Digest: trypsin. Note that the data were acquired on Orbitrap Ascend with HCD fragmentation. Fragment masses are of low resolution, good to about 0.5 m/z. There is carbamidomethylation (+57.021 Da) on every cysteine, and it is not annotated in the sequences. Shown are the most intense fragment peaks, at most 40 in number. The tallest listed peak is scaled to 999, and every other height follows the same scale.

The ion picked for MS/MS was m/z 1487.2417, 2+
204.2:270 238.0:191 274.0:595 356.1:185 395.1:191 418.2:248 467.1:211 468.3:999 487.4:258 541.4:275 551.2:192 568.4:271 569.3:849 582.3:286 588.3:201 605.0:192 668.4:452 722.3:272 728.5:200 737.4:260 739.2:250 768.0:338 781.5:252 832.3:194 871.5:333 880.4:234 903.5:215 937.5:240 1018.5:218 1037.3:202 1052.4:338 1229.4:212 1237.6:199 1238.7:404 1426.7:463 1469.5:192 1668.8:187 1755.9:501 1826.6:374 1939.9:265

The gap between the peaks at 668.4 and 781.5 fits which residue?
The gap equals 113.1 and corresponds to leucine or isoleucine (L/I), which has a residue mass of 113.1.

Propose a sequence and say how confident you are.
ILGQEGDASYLASEISTWDGVIVTPSEK[+8.0142]
P(correct): 99%

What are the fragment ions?
395.1 b4-NH3+; 468.3 y4+; 541.4 b5+; 551.2 y5-H2O+; 569.3 y5+; 668.4 y6+; 781.5 y7+; 871.5 b9+; 880.4 y8+; 937.5 y9+; 1052.4 y10+ or y19++; 1238.7 y11+; 1426.7 y13+; 1668.8 y15+; 1755.9 y16+; 1939.9 y18+

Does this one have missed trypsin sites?
No, none.